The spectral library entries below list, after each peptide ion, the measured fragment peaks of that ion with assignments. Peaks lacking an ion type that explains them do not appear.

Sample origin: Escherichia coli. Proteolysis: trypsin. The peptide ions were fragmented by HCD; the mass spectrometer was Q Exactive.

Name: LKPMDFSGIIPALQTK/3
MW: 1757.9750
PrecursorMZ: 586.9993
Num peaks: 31
120.081 36 imm F
129.102 49 y1-H2O+
130.086 3 y1-NH3+
141.102 11 internal-PA-CO
147.113 9 y1+
169.097 22 internal-PA
207.112 14 internal-FS-CO
230.150 3 y2-H2O+
235.107 2 internal-FS
242.150 4 internal-LQ
242.185 4 b2+
248.159 5 y2+
282.180 13 internal-IPA
329.199 9 y6++
344.126 16 internal-PMD
358.209 9 y3-H2O+
359.191 10 y3-NH3+
376.217 12 y3+
410.238 12 internal-PALQ
489.304 18 y4+
491.197 3 internal-PMDF
560.339 14 y5+
578.228 3 internal-PMDFS
635.246 5 internal-PMDFSG
639.381 3 y6-H2O+
640.361 3 y6-NH3+
657.391 100 y6+
770.471 4 y7+
876.426 23 b8+
961.520 4 a9+
989.515 29 b9+
Match confidence: 99%